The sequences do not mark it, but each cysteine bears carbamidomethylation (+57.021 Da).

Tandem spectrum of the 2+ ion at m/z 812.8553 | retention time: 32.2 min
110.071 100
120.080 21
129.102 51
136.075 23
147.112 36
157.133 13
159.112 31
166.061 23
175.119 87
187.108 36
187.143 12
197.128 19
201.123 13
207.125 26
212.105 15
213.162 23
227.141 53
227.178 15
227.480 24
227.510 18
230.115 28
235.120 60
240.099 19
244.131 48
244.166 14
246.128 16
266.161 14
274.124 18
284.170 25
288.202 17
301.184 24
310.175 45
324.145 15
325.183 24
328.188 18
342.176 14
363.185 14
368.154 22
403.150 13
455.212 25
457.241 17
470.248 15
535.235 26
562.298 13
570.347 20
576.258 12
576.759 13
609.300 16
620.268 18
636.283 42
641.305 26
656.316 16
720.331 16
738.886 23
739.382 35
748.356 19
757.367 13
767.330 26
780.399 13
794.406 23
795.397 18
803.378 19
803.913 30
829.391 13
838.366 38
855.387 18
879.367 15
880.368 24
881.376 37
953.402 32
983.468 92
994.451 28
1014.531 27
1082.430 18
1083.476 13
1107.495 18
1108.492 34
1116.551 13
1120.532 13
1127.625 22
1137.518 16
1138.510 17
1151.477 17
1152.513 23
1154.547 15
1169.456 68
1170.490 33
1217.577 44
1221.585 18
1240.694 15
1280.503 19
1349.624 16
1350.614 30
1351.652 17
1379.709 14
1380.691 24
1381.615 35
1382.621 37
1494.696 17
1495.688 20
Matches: {"[Acetyl]-ALTQSEDAMTGDTDK": 0.99}
Modifications: acetylation on the N-terminus | Formula: C64H105N17O30S | Error: +1.6 ppm | Explained intensity: 21% | Source protein: ANK3 protein (ANK3, A7Z090) | Residues: 2-16 | Organism: Bos taurus | Measured neutral mass: 1623.696 Da
Fragment annotation:
147.112,y1
363.185,y3
535.235,y5
636.283,y6
767.330,y7
838.366,y8
953.402,y9
1082.430,y10
1169.456,y11
227.141,b2
328.188,b3
129.102,y1-H2O
244.131,y2-H2O
1280.503,y12-NH3
310.175,b3-H2O

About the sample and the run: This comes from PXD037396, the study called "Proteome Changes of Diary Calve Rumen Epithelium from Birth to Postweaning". The biological material was derived from Bos taurus. Experimental condition: strain: Holstein; material: rumen epithelium. Proteolytic enzyme: trypsin. Acquisition details: instrument Q Exactive HF, fragmentation HCD.